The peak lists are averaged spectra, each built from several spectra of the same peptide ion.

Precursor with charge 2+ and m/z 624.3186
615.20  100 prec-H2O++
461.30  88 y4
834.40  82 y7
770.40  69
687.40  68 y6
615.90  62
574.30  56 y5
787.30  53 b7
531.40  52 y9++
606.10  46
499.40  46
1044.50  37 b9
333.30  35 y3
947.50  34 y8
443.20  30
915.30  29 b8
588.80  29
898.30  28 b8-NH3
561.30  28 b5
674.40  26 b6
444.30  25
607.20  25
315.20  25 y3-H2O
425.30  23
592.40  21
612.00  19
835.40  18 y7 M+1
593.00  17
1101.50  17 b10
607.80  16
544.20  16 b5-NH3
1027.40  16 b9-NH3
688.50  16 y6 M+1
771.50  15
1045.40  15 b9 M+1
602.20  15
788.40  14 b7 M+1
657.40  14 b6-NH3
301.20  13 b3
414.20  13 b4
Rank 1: DANLM[Oxidation]LIQEGK (99%)
PTMs: oxidation on M5; Formula: C52H90N14O19S; Calculated monoisotopic mass: 1246.6227 Da; Explained intensity: 66%; Bonds covered: 9 of 10; Species: Schizosaccharomyces pombe

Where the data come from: organism=Schizosaccharomyces pombe. MS/MS fragmentation: CID. The fragment scans are low resolution (about ±0.5 m/z).